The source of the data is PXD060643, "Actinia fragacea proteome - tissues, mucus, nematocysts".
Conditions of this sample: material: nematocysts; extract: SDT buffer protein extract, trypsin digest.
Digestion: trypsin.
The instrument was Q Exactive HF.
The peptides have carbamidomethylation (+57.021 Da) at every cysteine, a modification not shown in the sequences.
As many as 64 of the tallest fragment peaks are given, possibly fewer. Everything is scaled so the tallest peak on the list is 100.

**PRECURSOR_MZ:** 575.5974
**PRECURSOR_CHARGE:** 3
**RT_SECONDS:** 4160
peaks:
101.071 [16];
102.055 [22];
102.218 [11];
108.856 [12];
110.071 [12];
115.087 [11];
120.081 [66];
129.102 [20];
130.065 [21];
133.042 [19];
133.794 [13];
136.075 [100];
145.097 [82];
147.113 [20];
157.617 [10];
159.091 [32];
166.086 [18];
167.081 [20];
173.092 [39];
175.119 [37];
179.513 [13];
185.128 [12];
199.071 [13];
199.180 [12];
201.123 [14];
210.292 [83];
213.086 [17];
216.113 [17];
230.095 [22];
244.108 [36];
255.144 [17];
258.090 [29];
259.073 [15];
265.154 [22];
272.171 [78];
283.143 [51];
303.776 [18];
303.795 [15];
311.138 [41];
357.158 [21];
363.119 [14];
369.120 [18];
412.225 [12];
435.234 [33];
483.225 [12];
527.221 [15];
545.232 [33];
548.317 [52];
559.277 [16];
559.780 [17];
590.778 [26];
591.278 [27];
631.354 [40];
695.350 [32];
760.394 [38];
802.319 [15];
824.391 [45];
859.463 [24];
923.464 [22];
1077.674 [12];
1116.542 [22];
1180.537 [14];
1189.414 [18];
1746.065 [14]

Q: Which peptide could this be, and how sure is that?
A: TAGWEPCVEM[Oxidation]LYPR (very strong)

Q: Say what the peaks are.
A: 136.075 (immonium Y), 145.097 (a2), 272.171 (y2), 548.317 (y4), 824.391 (y6), 631.354 (y5-CH4SO), 173.092 (b2), 760.394 (y6-CH4SO), 175.119 (y1), 545.232 (b5), 435.234 (y3), 159.091 (immonium W), 695.350 (y5), 591.278 (y9(2+) M+1), 590.778 (y9(2+)), 859.463 (y7-CH4SO), 1116.542 (y9-CH4SO), 923.464 (y7), 102.055 (immonium E), 357.158 (PCV internal), 133.042 (immonium C(cam)), 255.144 (y2-NH3), 802.319 (b7), 527.221 (b5-H2O), 1180.537 (y9)

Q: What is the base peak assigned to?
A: Assignment for m/z 136.075: immonium Y, i.e. the immonium ion of tyrosine.

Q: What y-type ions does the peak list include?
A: y1, y2, y3, y4, y5, y6, y7 and y9.